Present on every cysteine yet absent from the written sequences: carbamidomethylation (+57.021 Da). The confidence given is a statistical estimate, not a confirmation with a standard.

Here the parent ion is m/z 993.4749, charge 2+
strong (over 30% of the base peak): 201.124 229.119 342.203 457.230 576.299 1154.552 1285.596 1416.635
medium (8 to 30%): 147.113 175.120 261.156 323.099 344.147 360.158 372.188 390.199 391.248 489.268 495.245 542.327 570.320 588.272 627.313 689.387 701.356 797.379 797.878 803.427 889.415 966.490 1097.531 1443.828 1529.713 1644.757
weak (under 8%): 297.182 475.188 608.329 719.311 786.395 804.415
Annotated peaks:
147.113 → y1+
261.156 → y2+
390.199 → y3+
489.268 → y4+
576.299 → y5+
689.387 → y6+
803.427 → y7+
966.490 → y8+
1097.531 → y9+
1154.552 → y10+
1285.596 → y11+
1416.635 → y12+
1529.713 → y13+
1644.757 → y14+
229.119 → b2+
342.203 → b3+
457.230 → b4+
701.356 → b6+
889.415 → b8+
372.188 → y3-H2O+
786.395 → y7-NH3+
201.124 → a2+
360.158 → internal DIM
ID: DLIDIMMGMYNLSVENK [confident]
PTMs: none; Chemical formula: C85H140N20O28S3; Intensity explained: 80%; Backbone bonds with an ion: 15 of 16; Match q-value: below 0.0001; Protein's organism: Photorhabdus laumondii; Order not shown by the fragments: D1-L2

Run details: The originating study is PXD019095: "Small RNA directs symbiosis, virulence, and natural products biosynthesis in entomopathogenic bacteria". The specimen is from Photorhabdus laumondii. The proteins were cleaved with trypsin. The instrument in this experiment was Q Exactive.